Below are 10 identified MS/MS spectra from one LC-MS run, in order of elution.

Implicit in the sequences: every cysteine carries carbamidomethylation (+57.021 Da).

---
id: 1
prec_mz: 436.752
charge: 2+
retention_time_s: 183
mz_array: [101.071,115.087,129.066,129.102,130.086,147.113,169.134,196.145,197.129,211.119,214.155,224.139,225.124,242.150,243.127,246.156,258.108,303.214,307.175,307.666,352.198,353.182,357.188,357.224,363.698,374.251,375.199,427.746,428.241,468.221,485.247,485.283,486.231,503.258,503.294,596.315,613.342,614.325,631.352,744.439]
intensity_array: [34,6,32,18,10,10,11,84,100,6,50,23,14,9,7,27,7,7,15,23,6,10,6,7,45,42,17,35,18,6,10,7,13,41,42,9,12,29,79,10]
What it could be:
1) QIQEARK | very strong
Calculated monoisotopic mass: 871.4876 Da
Measured neutral mass: 871.489 Da
Peaks accounted for: 631.352 -> y5+; 214.155 -> a2+; 363.698 -> b6++; 503.294 -> y4+; 374.251 -> y3+; 427.746 -> prec-H2O++; 101.071 -> a1+; 614.325 -> y5-NH3+; 307.666 -> y5-NH3++; 224.139 -> b2-H2O+; 129.102 -> y1-H2O+; 428.241 -> prec-NH3++; 307.175 -> y5-H2O++; 225.124 -> b2-NH3+; 613.342 -> y5-H2O+; 147.113 -> y1+; 485.247 -> int. QEAR; 130.086 -> y1-NH3+; 353.182 -> b3-NH3+; 744.439 -> y6+; 242.150 -> b2+; 303.214 -> y2+; 485.283 -> y4-H2O+; 258.108 -> int. QE; 357.224 -> y3-NH3+; 357.188 -> int. EAR; 352.198 -> b3-H2O+

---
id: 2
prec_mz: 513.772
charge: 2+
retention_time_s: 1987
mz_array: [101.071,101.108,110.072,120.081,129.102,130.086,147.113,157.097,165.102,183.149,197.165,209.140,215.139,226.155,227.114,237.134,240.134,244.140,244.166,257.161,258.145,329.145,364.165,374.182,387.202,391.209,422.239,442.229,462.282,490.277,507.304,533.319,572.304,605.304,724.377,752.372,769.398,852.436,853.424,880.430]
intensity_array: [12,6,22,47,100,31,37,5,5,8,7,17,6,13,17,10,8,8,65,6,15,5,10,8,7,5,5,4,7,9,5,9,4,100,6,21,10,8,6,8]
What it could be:
1) SRFVDFQK | very strong
Calculated monoisotopic mass: 1025.5294 Da
Measured neutral mass: 1025.529 Da
Peaks accounted for: 605.304 -> b5+; 129.102 -> y1-H2O+; 120.081 -> imm F; 147.113 -> y1+; 130.086 -> y1-NH3+; 752.372 -> b6+; 227.114 -> b2-NH3+; 258.145 -> y2-NH3+; 101.071 -> imm Q; 490.277 -> b4+; 244.140 -> b2+; 880.430 -> b7+; 852.436 -> a7+; 374.182 -> b3-NH3+; 462.282 -> a4+; 724.377 -> a6+; 101.108 -> imm K; 257.161 -> y2-H2O+; 422.239 -> y3+; 391.209 -> b3+

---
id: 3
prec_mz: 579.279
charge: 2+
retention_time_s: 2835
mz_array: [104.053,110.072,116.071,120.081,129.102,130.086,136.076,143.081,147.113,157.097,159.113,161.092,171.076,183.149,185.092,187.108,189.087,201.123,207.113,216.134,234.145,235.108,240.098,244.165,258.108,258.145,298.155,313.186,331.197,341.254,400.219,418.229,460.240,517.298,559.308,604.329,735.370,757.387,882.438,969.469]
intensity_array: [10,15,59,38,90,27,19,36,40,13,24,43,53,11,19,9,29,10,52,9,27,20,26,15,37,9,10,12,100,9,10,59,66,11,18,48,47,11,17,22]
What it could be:
1) STSFMSVSPSK | very strong
Calculated monoisotopic mass: 1156.5434 Da
Measured neutral mass: 1156.543 Da
Peaks accounted for: 331.197 -> y3+; 129.102 -> y1-H2O+; 418.229 -> y4+; 171.076 -> b2-H2O+; 207.113 -> int. SF-CO; 604.329 -> y6+; 735.370 -> y7+; 161.092 -> a2+; 147.113 -> y1+; 120.081 -> imm F; 258.108 -> b3-H2O+; 189.087 -> b2+; 130.086 -> y1-NH3+; 234.145 -> y2+; 159.113 -> int. SV-CO; 969.469 -> y9+; 235.108 -> int. SF; 185.092 -> int. SP; 882.438 -> y8+; 157.097 -> int. SP-CO; 313.186 -> y3-H2O+; 517.298 -> y5+; 400.219 -> y4-H2O+; 104.053 -> imm M; 216.134 -> y2-H2O+; 187.108 -> int. SV

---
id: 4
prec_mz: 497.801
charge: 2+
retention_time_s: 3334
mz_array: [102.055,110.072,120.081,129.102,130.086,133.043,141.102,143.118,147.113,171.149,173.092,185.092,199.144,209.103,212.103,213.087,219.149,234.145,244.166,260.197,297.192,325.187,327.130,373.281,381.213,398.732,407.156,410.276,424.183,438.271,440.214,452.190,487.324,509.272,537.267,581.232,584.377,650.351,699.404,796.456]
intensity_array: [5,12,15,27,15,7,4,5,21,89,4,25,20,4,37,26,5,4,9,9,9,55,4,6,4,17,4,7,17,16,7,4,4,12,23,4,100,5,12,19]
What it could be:
1) VVPDPNIIK | very strong
Calculated monoisotopic mass: 993.5859 Da
Measured neutral mass: 993.587 Da
Peaks accounted for: 584.377 -> y5+; 171.149 -> a2+; 325.187 -> int. PNI; 212.103 -> int. PN; 129.102 -> y1-H2O+; 213.087 -> int. PD; 185.092 -> int. PD-CO; 537.267 -> int. PDPNI; 147.113 -> y1+; 199.144 -> b2+; 796.456 -> y7+; 398.732 -> y7++; 424.183 -> int. PDPN; 438.271 -> int. PNII; 130.086 -> y1-NH3+; 699.404 -> y6+; 260.197 -> y2+; 244.166 -> y4++; 440.214 -> int. DPNI; 373.281 -> y3+; 650.351 -> int. PDPNII; 327.130 -> int. DPN; 487.324 -> y4+

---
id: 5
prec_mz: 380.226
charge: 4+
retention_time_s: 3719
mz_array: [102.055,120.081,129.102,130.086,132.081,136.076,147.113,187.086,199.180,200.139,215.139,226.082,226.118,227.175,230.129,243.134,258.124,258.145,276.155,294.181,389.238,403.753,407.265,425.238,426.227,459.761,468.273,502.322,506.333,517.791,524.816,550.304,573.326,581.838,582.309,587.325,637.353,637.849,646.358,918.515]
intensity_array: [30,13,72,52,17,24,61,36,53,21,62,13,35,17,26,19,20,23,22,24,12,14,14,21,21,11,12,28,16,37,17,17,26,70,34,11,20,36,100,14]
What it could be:
1) ILENIERARYLK | very strong
Calculated monoisotopic mass: 1516.8726 Da
Measured neutral mass: 1516.875 Da
Peaks accounted for: 646.358 -> y10++; 129.102 -> y1-H2O+; 581.838 -> y9++; 215.139 -> int. LE-CO; 147.113 -> y1+; 199.180 -> a2+; 130.086 -> y1-NH3+; 637.849 -> y10-NH3++; 102.055 -> imm E; 573.326 -> y9-NH3++; 136.076 -> imm Y; 637.353 -> y10-H2O++; 243.134 -> int. LE; 227.175 -> b2+; 524.816 -> y8++; 403.753 -> y6++; 918.515 -> y7-NH3+; 468.273 -> y7++; 459.761 -> y7-NH3++

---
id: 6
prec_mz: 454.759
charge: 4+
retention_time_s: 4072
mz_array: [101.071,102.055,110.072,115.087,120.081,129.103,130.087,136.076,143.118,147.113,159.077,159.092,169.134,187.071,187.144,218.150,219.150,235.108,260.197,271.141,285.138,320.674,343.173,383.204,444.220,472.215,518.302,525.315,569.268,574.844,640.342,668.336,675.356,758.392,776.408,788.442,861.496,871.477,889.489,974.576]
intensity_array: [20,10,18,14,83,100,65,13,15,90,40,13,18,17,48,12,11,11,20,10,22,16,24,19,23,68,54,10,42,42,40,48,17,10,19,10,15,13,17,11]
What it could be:
1) DAREPVIGARYVQTLK | very strong
Calculated monoisotopic mass: 1815.0003 Da
Measured neutral mass: 1815.007 Da
Peaks accounted for: 129.103 -> y1-H2O+; 147.113 -> y1+; 472.215 -> b4+; 130.087 -> y1-NH3+; 518.302 -> y9++; 668.336 -> b6+; 574.844 -> y10++; 569.268 -> b5+; 159.077 -> a2+; 640.342 -> a6+; 343.173 -> b3+; 444.220 -> a4+; 285.138 -> b5++; 101.071 -> imm Q; 260.197 -> y2+; 383.204 -> int. REP; 187.071 -> b2+; 136.076 -> imm Y; 102.055 -> imm E

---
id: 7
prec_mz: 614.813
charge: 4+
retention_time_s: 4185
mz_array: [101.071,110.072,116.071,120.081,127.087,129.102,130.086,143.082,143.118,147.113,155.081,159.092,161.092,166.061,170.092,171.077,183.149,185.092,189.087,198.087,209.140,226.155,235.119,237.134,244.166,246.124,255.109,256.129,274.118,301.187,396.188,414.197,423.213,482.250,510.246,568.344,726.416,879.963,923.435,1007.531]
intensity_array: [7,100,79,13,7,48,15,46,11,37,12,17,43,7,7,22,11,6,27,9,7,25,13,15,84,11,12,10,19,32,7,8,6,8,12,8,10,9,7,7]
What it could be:
1) STSWVHPGTASPIQSGHSAGPGLPK | strong
Calculated monoisotopic mass: 2455.2244 Da
Measured neutral mass: 2455.223 Da
Peaks accounted for: 110.072 -> imm H; 244.166 -> y2+; 129.102 -> y1-H2O+; 161.092 -> a2+; 147.113 -> y1+; 189.087 -> b2+; 226.155 -> y2-H2O+; 171.077 -> b2-H2O+; 274.118 -> int. SW; 159.092 -> imm W; 130.086 -> y1-NH3+; 237.134 -> int. VH; 235.119 -> int. HP; 510.246 -> int. SWVH; 155.081 -> int. PG; 246.124 -> int. SW-CO; 726.416 -> y8+; 256.129 -> int. PGT; 879.963 -> y19++; 568.344 -> y6+; 414.197 -> int. PGTAS; 1007.531 -> y11+; 127.087 -> int. PG-CO; 209.140 -> int. VH-CO; 101.071 -> imm Q; 185.092 -> int. SP; 423.213 -> int. WVH

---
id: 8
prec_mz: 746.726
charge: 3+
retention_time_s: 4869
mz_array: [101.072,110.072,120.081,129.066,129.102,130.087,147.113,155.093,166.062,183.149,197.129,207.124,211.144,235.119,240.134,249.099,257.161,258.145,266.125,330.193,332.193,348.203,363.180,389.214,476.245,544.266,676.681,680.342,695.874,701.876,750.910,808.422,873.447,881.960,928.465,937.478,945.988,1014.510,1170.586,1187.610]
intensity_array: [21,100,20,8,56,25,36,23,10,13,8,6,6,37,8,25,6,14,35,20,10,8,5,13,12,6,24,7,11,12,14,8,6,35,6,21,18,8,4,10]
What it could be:
1) LPHQFDTLVGERGAQLSGGQK | strong
Calculated monoisotopic mass: 2237.1553 Da
Measured neutral mass: 2237.156 Da
Peaks accounted for: 110.072 -> imm H; 129.102 -> y1-H2O+; 235.119 -> int. PH; 147.113 -> y1+; 881.960 -> b16++; 266.125 -> int. HQ; 130.087 -> y1-NH3+; 676.681 -> y19+++; 937.478 -> y18-NH3++; 101.072 -> imm Q; 330.193 -> b3-H2O+; 120.081 -> imm F; 945.988 -> y18++; 750.910 -> y15++; 258.145 -> y2-NH3+; 389.214 -> y4+; 183.149 -> a2+; 476.245 -> y5+; 332.193 -> y3+; 1187.610 -> y12+; 348.203 -> b3+; 1014.510 -> y19++; 808.422 -> y16++; 129.066 -> int. GA; 211.144 -> b2+; 207.124 -> int. PH-CO; 257.161 -> y2-H2O+; 873.447 -> b16-NH3++; 363.180 -> int. PHQ; 1170.586 -> y12-NH3+

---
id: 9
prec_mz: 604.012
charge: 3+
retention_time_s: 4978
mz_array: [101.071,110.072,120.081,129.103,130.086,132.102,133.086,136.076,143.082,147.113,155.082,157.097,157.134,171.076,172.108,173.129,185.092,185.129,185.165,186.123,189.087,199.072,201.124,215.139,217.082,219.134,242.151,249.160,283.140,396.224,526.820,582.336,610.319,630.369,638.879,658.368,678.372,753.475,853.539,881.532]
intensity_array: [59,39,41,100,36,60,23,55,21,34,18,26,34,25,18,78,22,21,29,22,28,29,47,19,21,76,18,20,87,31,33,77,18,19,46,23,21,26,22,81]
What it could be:
1) RKQVLQQPGQLVDTSL | strong
Calculated monoisotopic mass: 1809.0108 Da
Measured neutral mass: 1809.014 Da
Peaks accounted for: 283.140 -> int. QPG; 881.532 -> b7+; 582.336 -> b10++; 219.134 -> y2+; 132.102 -> y1+; 101.071 -> imm Q; 201.124 -> y2-H2O+; 638.879 -> b11++; 396.224 -> int. PGQL; 753.475 -> b6+; 853.539 -> a7+; 630.369 -> b11-NH3++; 610.319 -> int. PGQLVD

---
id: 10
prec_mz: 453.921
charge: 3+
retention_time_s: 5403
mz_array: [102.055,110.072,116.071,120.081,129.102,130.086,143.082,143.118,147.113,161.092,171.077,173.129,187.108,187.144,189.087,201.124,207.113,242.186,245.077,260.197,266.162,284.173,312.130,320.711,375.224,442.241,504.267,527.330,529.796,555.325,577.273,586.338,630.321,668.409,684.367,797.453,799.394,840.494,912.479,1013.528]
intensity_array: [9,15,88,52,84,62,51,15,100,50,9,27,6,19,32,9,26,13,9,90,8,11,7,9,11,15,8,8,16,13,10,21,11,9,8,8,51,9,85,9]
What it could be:
1) STIGRDLIEDLK | very strong
Calculated monoisotopic mass: 1358.7405 Da
Measured neutral mass: 1358.741 Da
Peaks accounted for: 147.113 -> y1+; 260.197 -> y2+; 129.102 -> y1-H2O+; 130.086 -> y1-NH3+; 161.092 -> a2+; 189.087 -> b2+; 586.338 -> y10++; 529.796 -> y9++; 442.241 -> int. IGRD; 242.186 -> y2-H2O+; 375.224 -> y3+; 630.321 -> b6+; 171.077 -> b2-H2O+; 102.055 -> imm E; 504.267 -> y4+

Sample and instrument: Sampled organism(s): Mus musculus. Epithelial cells were lysed in boiling SDS buffer, digested with LysC by FASP and fractionated by SAX into pH fractions. Mucus samples were prepared by FASP with guanidinium chloride. Analysis was by nanoLC-MS/MS on a Q Exactive. Conditions of this sample: fraction: SAX fraction pH 11. Which fragmentation method? HCD.